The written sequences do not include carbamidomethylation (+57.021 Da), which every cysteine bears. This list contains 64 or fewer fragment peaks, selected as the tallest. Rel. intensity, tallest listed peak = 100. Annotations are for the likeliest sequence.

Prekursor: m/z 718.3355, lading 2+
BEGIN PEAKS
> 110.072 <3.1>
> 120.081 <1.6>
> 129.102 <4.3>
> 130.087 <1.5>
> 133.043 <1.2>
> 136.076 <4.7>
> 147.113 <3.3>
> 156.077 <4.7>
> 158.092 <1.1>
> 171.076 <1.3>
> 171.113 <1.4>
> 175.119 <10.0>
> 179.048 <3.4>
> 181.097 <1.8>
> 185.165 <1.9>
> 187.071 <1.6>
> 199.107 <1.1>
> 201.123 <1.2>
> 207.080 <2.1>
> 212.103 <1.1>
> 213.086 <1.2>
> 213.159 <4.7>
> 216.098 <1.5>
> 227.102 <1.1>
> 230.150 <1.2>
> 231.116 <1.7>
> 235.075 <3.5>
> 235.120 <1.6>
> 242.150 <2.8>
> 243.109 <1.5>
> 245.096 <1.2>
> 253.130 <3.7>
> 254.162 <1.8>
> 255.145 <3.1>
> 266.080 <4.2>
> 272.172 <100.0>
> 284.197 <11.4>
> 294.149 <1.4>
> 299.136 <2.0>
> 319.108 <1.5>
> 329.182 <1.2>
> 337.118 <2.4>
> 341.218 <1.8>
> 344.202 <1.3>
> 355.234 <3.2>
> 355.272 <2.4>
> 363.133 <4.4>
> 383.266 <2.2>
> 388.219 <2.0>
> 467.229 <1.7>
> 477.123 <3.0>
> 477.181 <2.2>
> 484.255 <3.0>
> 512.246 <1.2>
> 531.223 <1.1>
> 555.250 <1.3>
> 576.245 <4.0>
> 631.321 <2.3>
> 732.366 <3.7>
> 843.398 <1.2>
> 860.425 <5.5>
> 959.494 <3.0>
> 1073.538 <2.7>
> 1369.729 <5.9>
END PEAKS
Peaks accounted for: {"175.119": "y1+", "272.172": "y2+", "484.255": "y4+", "631.321": "y5+", "732.366": "y6+", "860.425": "y7+", "959.494": "y8+", "1073.538": "y9+", "235.075": "b2+", "363.133": "b3+", "477.181": "b4+", "576.245": "b5+", "158.092": "y1-NH3+", "254.162": "y2-H2O+", "255.145": "y2-NH3+", "467.229": "y4-NH3+", "843.398": "y7-NH3+", "171.076": "b2-CH4SO+", "299.136": "b3-CH4SO+", "512.246": "b5-CH4SO+", "207.080": "a2+", "213.086": "int. PD", "216.098": "int. SQ", "243.109": "int. QN", "329.182": "int. VQT", "120.081": "F immonium"}
Hits:
  M[Oxidation]SQNVQTFPDPR (prob. 99%)
Calculated mass: 1434.6562 Da; Precursor error: +0.2 ppm; Explained intensity: 63%; Backbone bonds with an ion: 9 of 11; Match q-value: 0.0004; Residues whose order the peaks leave open: M1-S2, P9-D10

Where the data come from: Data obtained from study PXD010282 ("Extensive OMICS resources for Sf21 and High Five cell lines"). Species listed for the study: Spodoptera frugiperda and Trichoplusia ni. The sample: strain: Sf21; material: cells; extract: tryptic peptides, high pH reversed-phase prefractionated; method: MaxQuant Andromeda peak list, HCD FTMS. Proteolysis: trypsin. These are deconvoluted peaks, so an ion of higher charge, the precursor included, can appear at its 1+ m/z.